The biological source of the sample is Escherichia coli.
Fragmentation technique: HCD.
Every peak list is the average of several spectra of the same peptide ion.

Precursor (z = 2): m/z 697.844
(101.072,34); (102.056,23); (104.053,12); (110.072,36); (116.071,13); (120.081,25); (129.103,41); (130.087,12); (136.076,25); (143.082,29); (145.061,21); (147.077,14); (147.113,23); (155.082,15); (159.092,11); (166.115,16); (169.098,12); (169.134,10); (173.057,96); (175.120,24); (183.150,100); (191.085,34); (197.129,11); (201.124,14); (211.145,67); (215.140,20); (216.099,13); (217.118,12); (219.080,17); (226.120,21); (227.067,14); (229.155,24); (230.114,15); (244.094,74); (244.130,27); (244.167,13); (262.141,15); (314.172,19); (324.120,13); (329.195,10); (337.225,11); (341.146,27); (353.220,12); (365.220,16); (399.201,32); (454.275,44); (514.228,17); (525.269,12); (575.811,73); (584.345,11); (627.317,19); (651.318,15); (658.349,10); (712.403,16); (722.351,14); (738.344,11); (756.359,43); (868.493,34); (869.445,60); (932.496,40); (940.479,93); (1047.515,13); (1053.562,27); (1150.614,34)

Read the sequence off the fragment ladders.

Precursor m/z 697.844, charge 2+, neutral mass 1393.673 Da.

The y ions, taken from the C-terminus, build up from water plus a proton (19.018):
y1 147.113: +128.095 = K
y2 262.141: +115.028 = D
y3 399.201: +137.060 = H
y4 514.228: +115.027 = D
y5 627.317: +113.089 = L/I
y6 756.359: +129.042 = E
y7 869.445: +113.086 = L/I
y8 940.479: +71.034 = A
y9 1053.562: +113.083 = L/I
y10 1150.614: +97.052 = P
Intact peptide (MH+) less the final y ion: 244.07 = maybe D + E; order not shown

From these steps alone: <gap 244.07>PLALELDHDK. I and L are not distinguished.

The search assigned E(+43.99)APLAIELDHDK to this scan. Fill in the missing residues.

- E(+43.99)A: calculated 244.070, observed 244.07
Total: 1393.673 Da calculated, 1393.673 Da from the precursor.

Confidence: 0.99
Peak labels: 102.056 (immonium E), 110.072 (immonium H), 129.103 (y1-18), 130.087 (y1-17), 147.113 (y1), 227.067 (b2-18), 244.130 (y2-18), 262.141 (y2), 314.172 (internal AIE), 324.120 (b3-18), 353.220 (internal APLA), 399.201 (y3), 514.228 (y4), 575.811 (y10^2), 627.317 (y5), 738.344 (y6-18), 756.359 (y6), 869.445 (y7), 940.479 (y8), 1053.562 (y9), 1150.614 (y10)